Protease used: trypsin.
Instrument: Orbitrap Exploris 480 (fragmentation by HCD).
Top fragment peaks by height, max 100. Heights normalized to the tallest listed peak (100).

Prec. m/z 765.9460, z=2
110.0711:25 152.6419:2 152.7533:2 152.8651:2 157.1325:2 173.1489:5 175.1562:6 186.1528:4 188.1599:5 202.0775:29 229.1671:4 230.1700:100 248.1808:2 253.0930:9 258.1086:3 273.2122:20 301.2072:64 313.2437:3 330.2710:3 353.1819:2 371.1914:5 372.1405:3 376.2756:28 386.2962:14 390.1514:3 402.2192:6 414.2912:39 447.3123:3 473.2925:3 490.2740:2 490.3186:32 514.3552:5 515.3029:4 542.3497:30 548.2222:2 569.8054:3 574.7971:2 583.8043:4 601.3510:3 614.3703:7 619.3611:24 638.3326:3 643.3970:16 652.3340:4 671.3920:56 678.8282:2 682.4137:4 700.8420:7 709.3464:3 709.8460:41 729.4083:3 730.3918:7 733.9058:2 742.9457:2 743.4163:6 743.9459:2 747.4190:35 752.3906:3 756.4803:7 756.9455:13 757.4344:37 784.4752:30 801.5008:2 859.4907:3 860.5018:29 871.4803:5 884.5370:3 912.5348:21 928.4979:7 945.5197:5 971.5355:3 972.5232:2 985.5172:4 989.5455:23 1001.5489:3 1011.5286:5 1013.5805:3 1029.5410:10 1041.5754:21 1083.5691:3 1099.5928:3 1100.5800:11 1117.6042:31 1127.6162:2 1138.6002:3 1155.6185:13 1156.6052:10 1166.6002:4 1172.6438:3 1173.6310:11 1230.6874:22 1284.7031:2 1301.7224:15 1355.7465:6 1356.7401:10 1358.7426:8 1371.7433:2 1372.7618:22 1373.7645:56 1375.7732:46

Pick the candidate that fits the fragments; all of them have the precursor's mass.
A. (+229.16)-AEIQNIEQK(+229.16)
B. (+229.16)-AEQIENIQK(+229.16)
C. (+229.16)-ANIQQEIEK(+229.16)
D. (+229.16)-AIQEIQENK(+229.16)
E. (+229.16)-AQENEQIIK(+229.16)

Best fit: D

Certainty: 0.99
Annotation:
whole tag	230.1700
QE internal	258.1086
a1	273.2122
b1	301.2072
IQE-H2O internal	353.1819
IQE internal	371.1914
y1	376.2756
a2	386.2962
b2	414.2912
y2-NH3	473.2925
y2	490.3186
a3	514.3552
b3	542.3497
y3-H2O	601.3510
y3	619.3611
a4	643.3970
b4	671.3920
y4-H2O	729.4083
y4-NH3	730.3918
y4	747.4190
a5	756.4803
p-H2O++	756.9455
p-NH3++	757.4344
b5	784.4752
y5	860.5018
a6	884.5370
b6	912.5348
y6-H2O	971.5355
y6-NH3	972.5232
y6	989.5455
a7	1013.5805
b7	1041.5754
y7-H2O	1099.5928
y7-NH3	1100.5800
y7	1117.6042
b8-NH3	1138.6002
b8	1155.6185
y8	1230.6874